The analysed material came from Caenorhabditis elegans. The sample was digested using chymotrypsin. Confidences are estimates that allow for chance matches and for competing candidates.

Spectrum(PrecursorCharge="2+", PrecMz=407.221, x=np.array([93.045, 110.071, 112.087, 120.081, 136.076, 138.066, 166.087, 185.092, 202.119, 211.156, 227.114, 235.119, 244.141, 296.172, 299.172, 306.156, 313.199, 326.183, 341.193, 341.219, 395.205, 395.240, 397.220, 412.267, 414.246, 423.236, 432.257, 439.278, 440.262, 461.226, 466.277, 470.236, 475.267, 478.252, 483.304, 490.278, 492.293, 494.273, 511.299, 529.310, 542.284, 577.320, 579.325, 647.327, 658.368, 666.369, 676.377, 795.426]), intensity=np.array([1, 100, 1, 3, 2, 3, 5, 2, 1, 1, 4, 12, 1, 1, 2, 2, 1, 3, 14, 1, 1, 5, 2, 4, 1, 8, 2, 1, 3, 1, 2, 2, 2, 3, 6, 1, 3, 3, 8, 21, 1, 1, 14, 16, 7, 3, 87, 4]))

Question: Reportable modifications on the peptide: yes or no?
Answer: None to report.

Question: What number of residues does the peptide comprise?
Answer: Number of residues: 7.

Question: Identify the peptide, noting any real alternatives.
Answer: HPSRVAF, 99%

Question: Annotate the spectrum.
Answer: y1 166.087, y4 492.293, y5 579.325, y6 676.377, b2 235.119, b4 478.252, b5 577.320, y4-NH3 475.267, y6-H2O 658.368, b4-NH3 461.226, int. PS 185.092, int. SR 244.141, int. PSR 341.193, int. SRVA 414.246, int. PSRV 440.262, int. PSRVA 511.299, immonium H 110.071, immonium R-NH3 112.087, immonium F 120.081